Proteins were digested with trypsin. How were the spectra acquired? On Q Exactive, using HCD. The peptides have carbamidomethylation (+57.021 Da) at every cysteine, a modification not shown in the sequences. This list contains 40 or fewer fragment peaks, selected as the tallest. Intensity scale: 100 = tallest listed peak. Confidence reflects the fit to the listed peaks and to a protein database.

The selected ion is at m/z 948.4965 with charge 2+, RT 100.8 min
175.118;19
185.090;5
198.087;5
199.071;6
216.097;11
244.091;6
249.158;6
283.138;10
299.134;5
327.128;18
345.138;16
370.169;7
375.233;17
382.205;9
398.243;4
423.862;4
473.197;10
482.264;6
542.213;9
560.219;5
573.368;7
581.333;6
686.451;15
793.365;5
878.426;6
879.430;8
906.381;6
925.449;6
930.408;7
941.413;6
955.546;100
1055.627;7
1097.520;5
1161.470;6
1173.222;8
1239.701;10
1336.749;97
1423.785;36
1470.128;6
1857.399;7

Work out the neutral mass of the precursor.
1894.978 Da, the result of (m/z minus 1.00728) times 2.

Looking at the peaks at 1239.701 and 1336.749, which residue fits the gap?
The step is 97.048; proline (P) has residue mass 97.053 and matches it.

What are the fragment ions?
y1	175.118
y3	375.233
y6	686.451
y9	955.546
y12	1239.701
y13	1336.749
y14	1423.785
b3	216.097
b4	345.138
b5	473.197
b3-18	198.087
b4-18	327.128
b6-18	542.213
SP internal	185.090
PGQ internal	283.138
QSPG internal	370.169
PGQV internal	382.205

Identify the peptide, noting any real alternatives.
* GASEQSPGQVPGDVIVSLR 0.99

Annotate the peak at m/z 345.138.
m/z 345.138: b4, the first 4 residues (GASE), charge 1+.